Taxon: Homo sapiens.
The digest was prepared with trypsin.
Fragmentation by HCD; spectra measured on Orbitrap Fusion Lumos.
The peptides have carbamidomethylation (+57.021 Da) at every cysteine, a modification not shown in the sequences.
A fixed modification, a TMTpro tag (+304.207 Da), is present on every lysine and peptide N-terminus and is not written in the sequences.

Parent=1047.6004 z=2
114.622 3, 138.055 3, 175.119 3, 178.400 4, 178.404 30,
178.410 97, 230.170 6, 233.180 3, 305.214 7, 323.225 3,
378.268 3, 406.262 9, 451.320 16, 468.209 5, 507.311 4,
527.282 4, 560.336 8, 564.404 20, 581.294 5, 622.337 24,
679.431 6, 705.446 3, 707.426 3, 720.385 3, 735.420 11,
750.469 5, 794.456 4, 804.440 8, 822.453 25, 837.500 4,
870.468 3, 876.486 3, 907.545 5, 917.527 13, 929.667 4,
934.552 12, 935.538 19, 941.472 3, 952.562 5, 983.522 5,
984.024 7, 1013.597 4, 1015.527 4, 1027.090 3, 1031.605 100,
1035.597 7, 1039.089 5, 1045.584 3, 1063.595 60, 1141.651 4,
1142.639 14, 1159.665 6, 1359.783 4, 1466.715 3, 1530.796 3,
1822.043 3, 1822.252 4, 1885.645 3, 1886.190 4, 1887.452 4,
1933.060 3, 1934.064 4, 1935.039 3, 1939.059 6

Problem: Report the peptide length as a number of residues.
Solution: It has 14 residues.

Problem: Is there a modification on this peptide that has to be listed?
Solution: No.

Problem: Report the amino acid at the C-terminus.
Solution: Lysine [K].

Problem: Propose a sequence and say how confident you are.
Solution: TTDLSIQPPSADLK [almost certain, 99%]

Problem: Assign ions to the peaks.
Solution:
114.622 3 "none", 138.055 3 "none", 175.119 3 "none", 178.400 4 "none", 178.404 30 "none",
178.410 97 "none", 230.170 6 "none", 233.180 3 "none", 305.214 7 "whole tag", 323.225 3 "none",
378.268 3 "a1", 406.262 9 "b1", 451.320 16 "y1", 468.209 5 "internal PPSAD", 507.311 4 "b2",
527.282 4 "none", 560.336 8 "none", 564.404 20 "y2", 581.294 5 "internal PPSADL", 622.337 24 "b3",
679.431 6 "y3", 705.446 3 "none", 707.426 3 "a4", 720.385 3 "none", 735.420 11 "b4",
750.469 5 "y4", 794.456 4 "y12(2+)", 804.440 8 "b5-H2O", 822.453 25 "b5", 837.500 4 "y5",
870.468 3 "none", 876.486 3 "none", 907.545 5 "a6", 917.527 13 "b6-H2O", 929.667 4 "none",
934.552 12 "y6", 935.538 19 "b6", 941.472 3 "none", 952.562 5 "none", 983.522 5 "none",
984.024 7 "none", 1013.597 4 "y7-H2O", 1015.527 4 "none", 1027.090 3 "none", 1031.605 100 "y7",
1035.597 7 "a7", 1039.089 5 "precursor-NH3(2+)", 1045.584 3 "b7-H2O", 1063.595 60 "b7", 1141.651 4 "y8-H2O",
1142.639 14 "b8-H2O", 1159.665 6 "y8", 1359.783 4 "y10", 1466.715 3 "none", 1530.796 3 "b12",
1822.043 3 "none", 1822.252 4 "none", 1885.645 3 "none", 1886.190 4 "none", 1887.452 4 "none",
1933.060 3 "none", 1934.064 4 "none", 1935.039 3 "none", 1939.059 6 "none"

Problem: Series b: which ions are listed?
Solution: b1, b2, b3, b4, b5, b6, b7 and b12.